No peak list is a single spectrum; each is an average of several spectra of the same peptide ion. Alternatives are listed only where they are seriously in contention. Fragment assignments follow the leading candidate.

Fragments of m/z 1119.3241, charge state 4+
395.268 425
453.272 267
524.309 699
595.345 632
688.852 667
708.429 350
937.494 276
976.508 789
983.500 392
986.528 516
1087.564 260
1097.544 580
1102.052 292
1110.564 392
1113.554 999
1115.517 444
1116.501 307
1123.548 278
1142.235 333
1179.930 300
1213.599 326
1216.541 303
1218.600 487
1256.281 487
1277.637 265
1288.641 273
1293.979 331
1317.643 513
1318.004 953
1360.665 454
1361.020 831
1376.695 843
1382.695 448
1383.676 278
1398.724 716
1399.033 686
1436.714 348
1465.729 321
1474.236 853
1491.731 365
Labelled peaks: 1474.236: y28++ | 1376.695: y14+ | 1361.020: y38+++ isotope | 976.508: y19++ | 524.309: b5+ | 688.852: y14++ | 595.345: b6+ | 1317.643: y37+++ | 1256.281: y35+++ | 1360.665: y38+++ | 1382.695: b13-NH3+ | 395.268: b4+ | 1491.731: y15+ | 708.429: b7+ | 1142.235: y32+++ | 1293.979: y36+++ | 1465.729: y28-NH3++ | 1179.930: y33+++ | 1383.676: b13-NH3+ isotope | 937.494: b9+ | 453.272: PILE internal
Candidates, best first:
1. APILEALNDLGYEKPSPIQAEC[Carbamidomethyl]IPHLLN[Deamidated]GRDVLGMAQTGSGK (90%)
Mods: carbamidomethylation on C22 and deamidation on N28; Molecular formula: C195H317N53O63S2; Share of listed intensity explained: 54%; Backbone bonds with an ion: 10 of 41; Source protein: ATP-dependent RNA helicase DeaD (deaD, P0A9P6); Location: 15-56; Organism: Escherichia coli

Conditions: Organism of origin: Escherichia coli. Precursor fragmentation: HCD.